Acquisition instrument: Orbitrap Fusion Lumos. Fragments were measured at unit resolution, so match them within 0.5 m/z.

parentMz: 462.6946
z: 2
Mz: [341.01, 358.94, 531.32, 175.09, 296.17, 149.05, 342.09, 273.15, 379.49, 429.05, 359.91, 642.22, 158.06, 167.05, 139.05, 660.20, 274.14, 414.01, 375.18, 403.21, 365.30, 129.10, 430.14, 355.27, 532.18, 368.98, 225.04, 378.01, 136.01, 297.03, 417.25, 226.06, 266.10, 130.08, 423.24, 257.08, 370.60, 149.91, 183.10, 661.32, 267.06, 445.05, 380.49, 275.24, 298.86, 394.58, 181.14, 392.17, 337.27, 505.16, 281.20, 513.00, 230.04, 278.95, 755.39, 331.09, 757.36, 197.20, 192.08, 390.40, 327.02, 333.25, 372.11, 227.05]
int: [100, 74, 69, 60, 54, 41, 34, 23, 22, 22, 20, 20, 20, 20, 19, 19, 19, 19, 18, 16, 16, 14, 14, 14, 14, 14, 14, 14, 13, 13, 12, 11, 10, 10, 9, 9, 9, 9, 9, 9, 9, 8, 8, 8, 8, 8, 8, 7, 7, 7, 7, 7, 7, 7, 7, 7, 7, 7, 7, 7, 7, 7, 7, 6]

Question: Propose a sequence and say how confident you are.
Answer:
#1 S[+79.9663]PEQEVR - very strong

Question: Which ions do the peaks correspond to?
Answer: y1-NH3 158.06, b2-H3PO4 167.05, y1 175.09, y4++ 266.10, y2 274.14, b3-H3PO4 296.17, y3 403.21, b4-NH3 505.16, y4 531.32, y4 M+1 532.18, y5 660.20, y5 M+1 661.32, y6 757.36